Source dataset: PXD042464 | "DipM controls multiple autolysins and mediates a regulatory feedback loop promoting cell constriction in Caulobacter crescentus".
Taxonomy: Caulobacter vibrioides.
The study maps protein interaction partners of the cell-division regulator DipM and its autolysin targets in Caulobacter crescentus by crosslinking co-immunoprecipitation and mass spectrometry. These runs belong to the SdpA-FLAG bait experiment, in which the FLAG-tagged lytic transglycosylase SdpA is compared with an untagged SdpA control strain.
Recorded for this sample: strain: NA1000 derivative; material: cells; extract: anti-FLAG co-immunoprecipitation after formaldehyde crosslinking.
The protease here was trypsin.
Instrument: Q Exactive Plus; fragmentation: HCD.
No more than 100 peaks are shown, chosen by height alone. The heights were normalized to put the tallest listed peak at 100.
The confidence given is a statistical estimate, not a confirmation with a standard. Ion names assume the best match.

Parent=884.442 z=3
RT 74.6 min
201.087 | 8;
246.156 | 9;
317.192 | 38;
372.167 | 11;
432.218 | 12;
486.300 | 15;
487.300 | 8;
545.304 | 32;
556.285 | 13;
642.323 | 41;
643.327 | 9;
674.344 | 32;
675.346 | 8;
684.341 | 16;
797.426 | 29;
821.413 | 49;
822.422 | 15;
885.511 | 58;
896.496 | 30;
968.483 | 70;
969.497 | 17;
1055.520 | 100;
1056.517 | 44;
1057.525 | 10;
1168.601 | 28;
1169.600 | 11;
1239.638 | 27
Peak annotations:
y2 246.156
y3 317.192
y4 432.218
y5 545.304
y6 674.344
y7 821.413
y8 968.483
y9 1055.520
y10 1168.601
y11 1239.638
b4 556.285
b5 684.341
b6 797.426
b7 896.496
int. AE 201.087
y6+i 675.346
y7+i 822.422
y9+i 1056.517
y9+2i 1057.525
y10+i 1169.600
Matches:
1. [+57.0215]-IAQWQLVDSNAEALSFFELDAAR (confidence 0.65)
2. something unlisted (confidence 0.35)
Measured neutral mass: 2650.304 Da